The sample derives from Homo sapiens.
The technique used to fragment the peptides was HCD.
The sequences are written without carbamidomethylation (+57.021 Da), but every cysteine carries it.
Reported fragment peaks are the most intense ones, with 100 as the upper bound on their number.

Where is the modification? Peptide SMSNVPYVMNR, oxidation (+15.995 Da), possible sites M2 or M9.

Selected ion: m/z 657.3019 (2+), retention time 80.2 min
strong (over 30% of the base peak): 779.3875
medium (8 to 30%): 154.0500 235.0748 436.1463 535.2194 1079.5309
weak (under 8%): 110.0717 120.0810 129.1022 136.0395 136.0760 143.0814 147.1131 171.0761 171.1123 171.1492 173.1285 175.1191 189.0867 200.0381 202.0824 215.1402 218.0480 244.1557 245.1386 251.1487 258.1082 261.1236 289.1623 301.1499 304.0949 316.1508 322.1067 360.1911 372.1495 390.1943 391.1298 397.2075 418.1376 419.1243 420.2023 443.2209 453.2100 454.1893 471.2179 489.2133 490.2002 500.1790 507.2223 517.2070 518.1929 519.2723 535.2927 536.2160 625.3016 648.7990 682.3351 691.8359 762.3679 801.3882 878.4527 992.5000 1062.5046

Ion evidence (b2 at 235.0748, y6 at 779.3875 and y9 at 1079.5309) fits M2, not M9. Assigned site M2: SM[Oxidation]SNVPYVMNR.

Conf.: very strong
Fragment assignments: 136.0760 [immonium Y], 171.0761 [b2-CH4SO], 175.1191 [y1], 202.0824 [internal SN], 235.0748 [b2], 258.1082 [b3-CH4SO], 261.1236 [internal PY], 289.1623 [y2], 301.1499 [internal SNV], 304.0949 [b3-H2O], 322.1067 [b3], 360.1911 [internal VPY], 372.1495 [b4-CH4SO], 390.1943 [y6++], 418.1376 [b4-H2O], 419.1243 [b4-NH3], 420.2023 [y3], 436.1463 [b4], 471.2179 [b5-CH4SO], 507.2223 [a5], 517.2070 [b5-H2O], 518.1929 [b5-NH3], 519.2723 [y4], 535.2194 [b5], 625.3016 [precursor-CH4SO++], 682.3351 [y5], 762.3679 [y6-NH3], 779.3875 [y6], 878.4527 [y7], 992.5000 [y8], 1062.5046 [y9-NH3], 1079.5309 [y9]